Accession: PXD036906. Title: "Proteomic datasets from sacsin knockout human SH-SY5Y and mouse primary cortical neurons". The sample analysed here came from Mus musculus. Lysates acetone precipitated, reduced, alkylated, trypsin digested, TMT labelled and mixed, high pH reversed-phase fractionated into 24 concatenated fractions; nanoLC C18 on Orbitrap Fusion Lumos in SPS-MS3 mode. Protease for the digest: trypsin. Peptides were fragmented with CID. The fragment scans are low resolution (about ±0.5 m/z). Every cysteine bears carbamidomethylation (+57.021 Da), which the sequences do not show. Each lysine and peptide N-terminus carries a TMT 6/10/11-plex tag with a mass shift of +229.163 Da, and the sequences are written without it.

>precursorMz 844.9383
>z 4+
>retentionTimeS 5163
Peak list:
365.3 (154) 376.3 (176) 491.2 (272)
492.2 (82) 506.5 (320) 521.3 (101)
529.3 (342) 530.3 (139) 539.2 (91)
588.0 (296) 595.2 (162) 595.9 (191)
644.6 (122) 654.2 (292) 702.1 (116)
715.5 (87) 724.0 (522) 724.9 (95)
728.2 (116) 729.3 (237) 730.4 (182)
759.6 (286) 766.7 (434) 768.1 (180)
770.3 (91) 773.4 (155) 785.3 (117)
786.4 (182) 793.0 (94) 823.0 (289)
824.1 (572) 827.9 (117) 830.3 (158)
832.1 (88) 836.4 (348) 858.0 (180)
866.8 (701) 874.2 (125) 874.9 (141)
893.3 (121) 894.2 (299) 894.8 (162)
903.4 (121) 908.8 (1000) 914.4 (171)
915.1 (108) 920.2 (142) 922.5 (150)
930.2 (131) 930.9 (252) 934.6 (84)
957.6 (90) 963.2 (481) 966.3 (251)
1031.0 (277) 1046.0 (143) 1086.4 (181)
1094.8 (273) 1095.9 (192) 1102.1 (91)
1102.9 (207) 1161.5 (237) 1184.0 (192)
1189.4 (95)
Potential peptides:
* TWELANNMQEAQSIDEIYKYDK - 0.99
Mods: only the fixed ones; Calculated mass: 3375.7265 Da; Error: -0.7 ppm; Protein: COP9 signalosome complex subunit 5 (Cops5, O35864); Measured neutral mass: 3375.724 Da
Fragment annotation: 376.3 = y1 | 491.2 = y2 | 492.2 = y2 isotope | 506.5 = y4++ | 588.0 = y5++ | 644.6 = y6++ or y12+++ | 654.2 = y3 | 724.0 = b10++ or y14-H2O+++ | 766.7 = y8++ | 830.3 = b5 | 866.8 = b13++ | 930.9 = y11++ | 966.3 = y12++ | 1094.8 = y14++ | 1102.1 = b17++ | 1189.4 = b8